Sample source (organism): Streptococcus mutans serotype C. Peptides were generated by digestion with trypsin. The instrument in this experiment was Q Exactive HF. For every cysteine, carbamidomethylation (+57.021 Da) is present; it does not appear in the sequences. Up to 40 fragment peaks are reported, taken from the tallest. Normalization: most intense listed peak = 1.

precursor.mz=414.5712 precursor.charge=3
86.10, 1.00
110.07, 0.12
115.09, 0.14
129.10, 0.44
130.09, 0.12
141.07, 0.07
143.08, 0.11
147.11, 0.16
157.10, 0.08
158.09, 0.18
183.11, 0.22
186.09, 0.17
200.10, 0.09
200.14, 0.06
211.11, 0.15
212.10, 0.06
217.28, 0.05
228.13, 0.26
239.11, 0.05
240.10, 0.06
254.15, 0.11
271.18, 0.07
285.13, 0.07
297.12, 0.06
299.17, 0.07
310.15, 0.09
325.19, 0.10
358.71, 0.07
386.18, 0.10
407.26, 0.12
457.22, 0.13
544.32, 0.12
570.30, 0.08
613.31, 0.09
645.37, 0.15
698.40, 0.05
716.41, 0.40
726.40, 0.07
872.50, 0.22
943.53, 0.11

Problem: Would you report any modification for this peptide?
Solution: No modification to report.

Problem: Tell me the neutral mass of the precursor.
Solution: It is 1240.692 Da, since (m/z − 1.00728) × 3 gives that value.

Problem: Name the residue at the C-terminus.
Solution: Lysine, written K.

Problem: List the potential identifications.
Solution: LNAAGVATHFIK, probability 0.99

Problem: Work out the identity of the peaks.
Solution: immonium L/I 86.10; immonium H 110.07; internal AA-CO 115.09; y1-H2O 129.10; y1-NH3 130.09; internal AA 143.08; y1 147.11; internal GV 157.10; internal NA-CO 158.09; internal NA 186.09; internal AAG 200.10; a2 200.14; b2-NH3 211.11; b2 228.13; internal TH 239.11; a3 271.18; internal HF 285.13; b3 299.17; internal ATH 310.15; y6²⁺ 358.71; internal THF 386.18; y3 407.26; internal ATHF 457.22; y4 544.32; y5 645.37; y6 716.41; y8 872.50; y9 943.53

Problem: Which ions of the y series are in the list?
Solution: y1, y3, y4, y5, y6, y8 and y9.

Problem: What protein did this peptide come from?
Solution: Phosphoribosylaminoimidazole-succinocarboxamide synthase (purC, Q8DWL6), residues 60 to 71.

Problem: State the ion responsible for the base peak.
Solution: The signal at m/z 86.10 corresponds to immonium L/I, namely the immonium ion of leucine or isoleucine.

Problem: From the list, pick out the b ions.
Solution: b2 and b3.